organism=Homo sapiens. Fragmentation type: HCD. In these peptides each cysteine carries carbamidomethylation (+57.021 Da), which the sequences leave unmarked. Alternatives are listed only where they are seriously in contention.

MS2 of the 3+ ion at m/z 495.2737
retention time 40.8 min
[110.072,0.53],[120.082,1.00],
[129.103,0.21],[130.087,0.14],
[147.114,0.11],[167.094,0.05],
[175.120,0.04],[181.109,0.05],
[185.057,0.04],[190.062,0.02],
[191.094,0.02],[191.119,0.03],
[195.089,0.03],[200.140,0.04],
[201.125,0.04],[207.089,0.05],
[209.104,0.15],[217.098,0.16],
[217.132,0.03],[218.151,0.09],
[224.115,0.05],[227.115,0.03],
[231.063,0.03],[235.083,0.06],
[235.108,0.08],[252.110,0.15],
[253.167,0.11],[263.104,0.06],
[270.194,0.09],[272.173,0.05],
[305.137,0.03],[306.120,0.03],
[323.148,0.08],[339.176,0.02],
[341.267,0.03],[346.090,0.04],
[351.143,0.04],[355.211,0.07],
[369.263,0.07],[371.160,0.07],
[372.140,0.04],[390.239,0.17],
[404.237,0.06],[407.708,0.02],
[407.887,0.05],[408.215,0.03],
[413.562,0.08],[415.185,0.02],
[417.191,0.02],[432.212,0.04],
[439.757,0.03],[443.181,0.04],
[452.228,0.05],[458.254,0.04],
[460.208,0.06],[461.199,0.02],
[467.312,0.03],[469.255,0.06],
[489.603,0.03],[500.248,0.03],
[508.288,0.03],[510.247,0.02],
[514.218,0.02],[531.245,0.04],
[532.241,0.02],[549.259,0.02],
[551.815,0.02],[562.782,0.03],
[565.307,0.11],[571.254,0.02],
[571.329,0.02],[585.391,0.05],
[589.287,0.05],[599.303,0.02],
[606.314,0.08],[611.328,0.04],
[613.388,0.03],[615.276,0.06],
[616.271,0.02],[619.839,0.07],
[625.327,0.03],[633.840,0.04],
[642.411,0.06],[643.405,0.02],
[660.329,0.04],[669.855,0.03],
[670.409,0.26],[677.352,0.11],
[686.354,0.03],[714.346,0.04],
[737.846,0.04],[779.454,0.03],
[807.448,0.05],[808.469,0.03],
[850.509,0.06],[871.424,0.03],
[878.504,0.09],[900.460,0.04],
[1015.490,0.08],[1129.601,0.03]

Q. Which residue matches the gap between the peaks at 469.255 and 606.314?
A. Gap: 137.059 | Match: histidine (H) | Residue mass: 137.059

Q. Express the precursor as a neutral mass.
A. 1482.799 Da, found by subtracting 1.00728 from the m/z and multiplying the difference by 3.

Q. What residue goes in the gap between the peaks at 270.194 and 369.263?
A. Difference 99.069, in line with valine (V) (residue mass 99.068).

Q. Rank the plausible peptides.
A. IRVPFGHAHNHAK
How sure: 99%

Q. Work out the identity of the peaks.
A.
- imm H, 110.072
- imm F, 120.082
- y1-H2O, 129.103
- y1-NH3, 130.087
- y1, 147.114
- int GH-CO, 167.094
- int HA-CO, 181.109
- int GH, 195.089
- y2-H2O, 200.140
- y2-NH3, 201.125
- int HA, 209.104
- y2, 218.151
- int HN-CO, 224.115
- int HN, 252.110
- b2-NH3, 253.167
- b2, 270.194
- int AHN, 323.148
- y6++, 339.176
- a3, 341.267
- y3, 355.211
- b3, 369.263
- b7++, 404.237
- y7++, 407.708
- b8++, 439.757
- y4-NH3, 452.228
- int HAHN, 460.208
- y4, 469.255
- prec-NH3+++, 489.603
- b9++, 508.288
- int PFGHA, 510.247
- b10++, 565.307
- a5, 585.391
- y5-NH3, 589.287
- y11-NH3++, 599.303
- y5, 606.314
- b5, 613.388
- b11-NH3++, 625.327
- b11++, 633.840
- a6, 642.411
- y6-NH3, 660.329
- b6, 670.409
- y6, 677.352
- a8, 850.509
- y8, 871.424
- b8, 878.504
- b10, 1129.601